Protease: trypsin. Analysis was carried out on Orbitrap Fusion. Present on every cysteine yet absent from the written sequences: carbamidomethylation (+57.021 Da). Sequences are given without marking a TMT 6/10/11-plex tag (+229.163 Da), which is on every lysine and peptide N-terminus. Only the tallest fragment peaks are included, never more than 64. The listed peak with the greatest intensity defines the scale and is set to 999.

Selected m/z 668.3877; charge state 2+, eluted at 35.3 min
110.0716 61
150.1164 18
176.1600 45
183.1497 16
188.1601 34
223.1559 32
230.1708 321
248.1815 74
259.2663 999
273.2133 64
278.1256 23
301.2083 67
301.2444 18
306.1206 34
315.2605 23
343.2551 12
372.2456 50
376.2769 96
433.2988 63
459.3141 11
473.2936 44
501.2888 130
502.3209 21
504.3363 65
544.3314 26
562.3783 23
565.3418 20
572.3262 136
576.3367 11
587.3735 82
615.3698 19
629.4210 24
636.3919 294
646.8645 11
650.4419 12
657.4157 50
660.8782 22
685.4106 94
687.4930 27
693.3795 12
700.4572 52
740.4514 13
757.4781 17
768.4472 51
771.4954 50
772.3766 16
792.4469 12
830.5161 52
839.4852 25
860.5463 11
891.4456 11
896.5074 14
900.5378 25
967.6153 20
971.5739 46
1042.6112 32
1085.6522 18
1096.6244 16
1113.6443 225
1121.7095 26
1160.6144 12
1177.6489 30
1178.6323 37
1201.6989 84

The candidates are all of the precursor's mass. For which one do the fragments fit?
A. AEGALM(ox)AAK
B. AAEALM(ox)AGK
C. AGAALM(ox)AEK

The answer is B.

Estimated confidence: 0.85
Next best: AAEALMSGK 0.10
Assigned peaks under the best match: intact tag (230.1708), a1 (273.2133), b1 (301.2083), b2 (372.2456), y1 (376.2769), y2 (433.2988), a3 (473.2936), b3 (501.2888), y3 (504.3363), a4 (544.3314), b4 (572.3262), y4-CH4SO (587.3735), parent-CH4SO 2+ (636.3919), a5 (657.4157), b5 (685.4106), y5-CH4SO (700.4572), b6-CH4SO (768.4472), y6-CH4SO (771.4954), b7-CH4SO (839.4852), b8-CH4SO (896.5074), y7-CH4SO (900.5378), y8-CH4SO (971.5739)